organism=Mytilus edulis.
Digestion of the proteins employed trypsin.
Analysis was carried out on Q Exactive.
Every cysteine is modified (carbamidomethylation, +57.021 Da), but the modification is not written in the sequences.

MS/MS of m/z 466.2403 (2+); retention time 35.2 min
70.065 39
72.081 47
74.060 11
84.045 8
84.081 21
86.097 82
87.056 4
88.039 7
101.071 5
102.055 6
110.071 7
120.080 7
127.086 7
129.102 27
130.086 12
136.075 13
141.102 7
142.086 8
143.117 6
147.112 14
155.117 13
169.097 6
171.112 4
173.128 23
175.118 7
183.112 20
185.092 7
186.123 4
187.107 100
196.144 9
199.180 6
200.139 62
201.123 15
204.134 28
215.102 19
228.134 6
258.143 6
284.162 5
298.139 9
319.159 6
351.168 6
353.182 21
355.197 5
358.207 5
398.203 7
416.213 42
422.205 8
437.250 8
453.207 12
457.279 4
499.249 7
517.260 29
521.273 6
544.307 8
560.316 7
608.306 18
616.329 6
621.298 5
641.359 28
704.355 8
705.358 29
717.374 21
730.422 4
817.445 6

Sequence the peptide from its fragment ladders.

Precursor m/z = 466.2403, charge = 2+, neutral mass = 930.466 Da.

y series from the C-terminal end, starting value H2O + H+ (19.018):
y1 147.112: +128.094 = K
y2 204.134: +57.022 = G
y3 319.159: +115.025 = D
y4 416.213: +97.054 = P
y5 517.260: +101.047 = T
y6 616.329: +99.069 = V
y7 717.374: +101.045 = T
Subtracting the last y ion from MH+: 214.10 = maybe D + V; order not shown

So far the sequence reads {214.10}TVTPDGK, with masses in place of the unread parts.

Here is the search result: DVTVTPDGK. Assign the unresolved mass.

214.10 = DV (calculated 214.095)
Total: 930.466 Da calculated, 930.466 Da from the precursor.

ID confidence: 99%
Fragment assignments:
* 187.107 = a2+
* 72.081 = imm(V)
* 416.213 = y4+
* 70.065 = imm(P)
* 517.260 = y5+
* 204.134 = y2+
* 129.102 = y1-H2O+
* 84.081 = imm(K-NH3)
* 717.374 = y7+
* 215.102 = b2+
* 147.112 = y1+
* 130.086 = y1-NH3+
* 74.060 = imm(T)
* 298.139 = b3-H2O+
* 88.039 = a1+
* 398.203 = y4-H2O+
* 499.249 = y5-H2O+
* 319.159 = y3+
* 616.329 = y6+
* 186.123 = y2-H2O+